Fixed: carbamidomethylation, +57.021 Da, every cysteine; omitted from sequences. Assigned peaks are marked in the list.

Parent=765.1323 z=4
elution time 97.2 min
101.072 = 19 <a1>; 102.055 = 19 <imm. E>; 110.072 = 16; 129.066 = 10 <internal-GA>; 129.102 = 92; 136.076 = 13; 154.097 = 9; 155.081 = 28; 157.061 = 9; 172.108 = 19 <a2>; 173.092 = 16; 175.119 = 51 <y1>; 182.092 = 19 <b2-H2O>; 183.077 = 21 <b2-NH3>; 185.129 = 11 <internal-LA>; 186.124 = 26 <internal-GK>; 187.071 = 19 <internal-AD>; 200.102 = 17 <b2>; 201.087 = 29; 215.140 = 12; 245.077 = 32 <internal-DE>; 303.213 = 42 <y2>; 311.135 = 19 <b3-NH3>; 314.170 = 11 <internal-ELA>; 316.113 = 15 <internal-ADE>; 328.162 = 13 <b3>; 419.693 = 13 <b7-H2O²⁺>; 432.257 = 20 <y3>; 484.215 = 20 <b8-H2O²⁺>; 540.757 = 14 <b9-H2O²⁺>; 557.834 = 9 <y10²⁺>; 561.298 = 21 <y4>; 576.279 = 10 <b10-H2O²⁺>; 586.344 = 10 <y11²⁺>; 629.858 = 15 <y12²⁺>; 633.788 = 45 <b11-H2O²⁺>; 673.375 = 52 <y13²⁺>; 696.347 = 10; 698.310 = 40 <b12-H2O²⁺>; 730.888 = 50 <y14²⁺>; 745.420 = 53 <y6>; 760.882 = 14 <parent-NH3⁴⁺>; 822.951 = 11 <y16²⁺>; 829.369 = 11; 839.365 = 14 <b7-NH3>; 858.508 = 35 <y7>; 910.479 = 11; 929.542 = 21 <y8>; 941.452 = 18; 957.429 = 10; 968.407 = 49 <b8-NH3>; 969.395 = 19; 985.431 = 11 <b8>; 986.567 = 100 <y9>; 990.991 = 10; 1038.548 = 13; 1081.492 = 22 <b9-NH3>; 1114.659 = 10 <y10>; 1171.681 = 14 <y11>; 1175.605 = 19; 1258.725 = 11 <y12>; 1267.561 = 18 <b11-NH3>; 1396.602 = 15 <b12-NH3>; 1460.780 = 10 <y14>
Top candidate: QAQQERDELADEIAN[+0.9840]SSGKGALALEEKR - 99%
Modified residues: deamidation on N15
Molecular formula: C125H209N39O50
Share of listed intensity explained: 76%
From protein: Myosin-9 (MYH9, P35579)
Residues: 1698-1725
Taxon: Homo sapiens

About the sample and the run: Source organism: Homo sapiens. The sample: material: peripheral blood mononuclear cells; treatment: untreated control; extract: cytoplasmic proteins; method: LC-MS/MS, Q Exactive. Protein cleavage by trypsin. Fragmentation used: HCD.